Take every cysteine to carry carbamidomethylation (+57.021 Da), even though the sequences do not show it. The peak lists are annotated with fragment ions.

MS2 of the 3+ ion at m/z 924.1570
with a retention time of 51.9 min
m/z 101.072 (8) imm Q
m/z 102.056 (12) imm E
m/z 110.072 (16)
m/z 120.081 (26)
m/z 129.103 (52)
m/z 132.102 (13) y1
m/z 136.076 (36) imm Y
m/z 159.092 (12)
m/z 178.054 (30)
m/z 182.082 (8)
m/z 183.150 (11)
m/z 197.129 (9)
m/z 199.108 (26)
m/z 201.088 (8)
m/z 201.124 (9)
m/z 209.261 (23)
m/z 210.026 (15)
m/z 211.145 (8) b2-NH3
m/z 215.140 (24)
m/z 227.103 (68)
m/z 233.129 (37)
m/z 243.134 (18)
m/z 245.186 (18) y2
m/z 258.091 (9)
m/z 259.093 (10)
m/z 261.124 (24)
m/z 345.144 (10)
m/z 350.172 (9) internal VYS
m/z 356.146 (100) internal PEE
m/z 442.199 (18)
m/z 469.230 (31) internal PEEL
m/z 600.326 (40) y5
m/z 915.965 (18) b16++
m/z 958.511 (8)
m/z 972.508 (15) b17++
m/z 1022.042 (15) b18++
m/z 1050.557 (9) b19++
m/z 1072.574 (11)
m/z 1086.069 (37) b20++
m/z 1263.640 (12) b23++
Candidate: KVYSNPCPVSTDRVVQLVGAPEELL
How sure: very likely, 90%
Next best: none found
Modifications: only the fixed ones
Calculated mass: 2769.4371 Da
Precursor error: +4.3 ppm
Backbone bonds with an ion: 7 of 24
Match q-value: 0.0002
Neutral mass: 2769.449 Da

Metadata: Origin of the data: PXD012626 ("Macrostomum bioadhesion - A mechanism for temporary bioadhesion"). The sample originates from Macrostomum lignano. Sample conditions: strain: DV1; material: tail tissue; extract: deglycosylated. Peptides were generated by digestion with Lys-N. Instrument: Q Exactive, HCD.